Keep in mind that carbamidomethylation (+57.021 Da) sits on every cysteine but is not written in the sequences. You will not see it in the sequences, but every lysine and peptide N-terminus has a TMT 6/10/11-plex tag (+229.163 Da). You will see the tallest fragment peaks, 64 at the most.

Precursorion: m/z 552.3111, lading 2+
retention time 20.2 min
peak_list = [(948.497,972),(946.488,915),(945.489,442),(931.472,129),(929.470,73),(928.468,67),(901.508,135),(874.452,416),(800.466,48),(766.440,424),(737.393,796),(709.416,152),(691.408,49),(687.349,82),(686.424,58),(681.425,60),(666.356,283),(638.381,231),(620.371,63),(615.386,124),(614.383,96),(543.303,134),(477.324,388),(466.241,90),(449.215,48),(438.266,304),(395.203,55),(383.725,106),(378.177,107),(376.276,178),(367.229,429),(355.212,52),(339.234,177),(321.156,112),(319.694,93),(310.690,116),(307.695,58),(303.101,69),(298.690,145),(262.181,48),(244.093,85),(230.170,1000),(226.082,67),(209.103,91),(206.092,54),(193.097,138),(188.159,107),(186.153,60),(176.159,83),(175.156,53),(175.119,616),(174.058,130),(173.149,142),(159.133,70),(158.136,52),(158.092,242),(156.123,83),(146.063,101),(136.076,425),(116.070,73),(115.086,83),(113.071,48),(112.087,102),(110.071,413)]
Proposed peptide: HALSAGYR (99%)
Mods: only the fixed ones; Chemical formula: C46[13C]4H79N14[15N]O13; Calculated monoisotopic mass: 1102.6086 Da; Precursor mass error: -0.9 ppm; Matched intensity: 53%; Observed mass: 1102.608 Da; Order taken from the database: L3-S4
Peak identities:
m/z 110.07: imm(H)
m/z 112.09: imm(R-NH3)
m/z 136.08: imm(Y)
m/z 158.09: y1-NH3
m/z 175.12: y1
m/z 230.17: whole tag
m/z 310.69: b4-H2O++
m/z 319.69: b4++
m/z 321.16: y2-NH3
m/z 339.23: a1
m/z 355.21: b5++
m/z 367.23: b1
m/z 378.18: y3-NH3
m/z 383.73: b6++
m/z 395.20: y3
m/z 438.27: b2
m/z 449.22: y4-NH3
m/z 466.24: y4
m/z 543.30: parent-H2O++
m/z 620.37: b4-H2O
m/z 638.38: b4
m/z 666.36: y6
m/z 681.43: a5
m/z 691.41: b5-H2O
m/z 709.42: b5
m/z 737.39: y7
m/z 766.44: b6

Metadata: Sample from Mus musculus. Sample conditions: strain: C57BL/6N; sex: male and female mixed in TMT set. Proteolysis was carried out with trypsin. Run on Orbitrap Exploris 240, fragmented with HCD.